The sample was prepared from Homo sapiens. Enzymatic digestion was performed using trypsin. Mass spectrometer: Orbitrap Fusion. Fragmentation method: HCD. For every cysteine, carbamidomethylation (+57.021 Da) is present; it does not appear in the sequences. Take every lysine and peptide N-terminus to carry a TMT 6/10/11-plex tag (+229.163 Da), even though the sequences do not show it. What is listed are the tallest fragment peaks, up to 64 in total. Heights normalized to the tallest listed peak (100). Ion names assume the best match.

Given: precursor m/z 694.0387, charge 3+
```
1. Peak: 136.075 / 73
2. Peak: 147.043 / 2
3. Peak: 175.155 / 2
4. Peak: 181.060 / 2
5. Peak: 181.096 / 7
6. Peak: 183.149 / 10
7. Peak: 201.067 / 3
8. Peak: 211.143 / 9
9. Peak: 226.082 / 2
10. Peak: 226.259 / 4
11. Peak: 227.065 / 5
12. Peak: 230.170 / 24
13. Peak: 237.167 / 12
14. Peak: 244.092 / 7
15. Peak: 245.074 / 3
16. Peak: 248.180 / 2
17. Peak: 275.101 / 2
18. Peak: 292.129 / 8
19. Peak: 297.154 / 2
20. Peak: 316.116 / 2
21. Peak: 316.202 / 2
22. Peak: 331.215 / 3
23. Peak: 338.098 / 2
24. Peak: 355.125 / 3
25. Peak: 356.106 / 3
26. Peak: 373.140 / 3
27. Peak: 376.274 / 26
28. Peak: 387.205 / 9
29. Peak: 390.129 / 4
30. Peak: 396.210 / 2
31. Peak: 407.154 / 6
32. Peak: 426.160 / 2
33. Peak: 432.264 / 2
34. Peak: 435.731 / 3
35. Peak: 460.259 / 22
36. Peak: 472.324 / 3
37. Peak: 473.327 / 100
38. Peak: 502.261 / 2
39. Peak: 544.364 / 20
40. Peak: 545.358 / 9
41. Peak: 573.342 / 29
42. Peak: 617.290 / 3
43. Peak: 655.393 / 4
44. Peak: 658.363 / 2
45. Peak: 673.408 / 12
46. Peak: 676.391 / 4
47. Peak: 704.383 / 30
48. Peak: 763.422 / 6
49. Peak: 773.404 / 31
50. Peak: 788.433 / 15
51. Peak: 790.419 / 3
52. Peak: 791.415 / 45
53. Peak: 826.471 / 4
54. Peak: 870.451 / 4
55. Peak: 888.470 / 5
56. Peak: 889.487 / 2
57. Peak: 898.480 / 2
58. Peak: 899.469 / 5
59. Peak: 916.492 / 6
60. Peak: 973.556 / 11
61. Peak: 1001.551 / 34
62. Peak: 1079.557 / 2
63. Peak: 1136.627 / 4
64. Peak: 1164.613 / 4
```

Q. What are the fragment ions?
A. 473.327 (y2), 136.075 (imm. Y), 791.415 (b5), 1001.551 (b7), 773.404 (b5-H2O), 704.383 (b4), 573.342 (b3), 376.274 (y1), 230.170 (intact tag), 460.259 (b2), 544.364 (y3), 788.433 (y5), 673.408 (y4), 237.167 (y2^2), 973.556 (a7), 183.149 (internal-PL-CO), 211.143 (internal-PL), 292.129 (internal-YQ), 244.092 (internal-QD), 407.154 (internal-YQD), 763.422 (a5), 916.492 (y6), 888.470 (b6), 227.065 (internal-DE-H2O), 899.469 (y6-NH3), 870.451 (b6-H2O), 655.393 (y4-H2O), 1164.613 (b8), 676.391 (a4), 331.215 (b1), 245.074 (internal-DE), 617.290 (internal-PLYQD), 432.264 (a2), 1079.557 (y7), 502.261 (internal-PLYQ), 898.480 (y6-H2O), 316.116 (internal-DEA)

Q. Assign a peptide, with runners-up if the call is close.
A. TEIMSPLYQDEAPK
How sure: 99%
Competing matches: none

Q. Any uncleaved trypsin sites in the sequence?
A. It has none.

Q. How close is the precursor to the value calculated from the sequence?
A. The theoretical m/z is 694.0394, which gives an error of -1.0 ppm.

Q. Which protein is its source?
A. pre-rRNA 2'-O-ribose RNA methyltransferase FTSJ3 (FTSJ3, Q8IY81), residues 580 to 593.

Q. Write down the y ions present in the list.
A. y1, y2, y3, y4, y5, y6 and y7.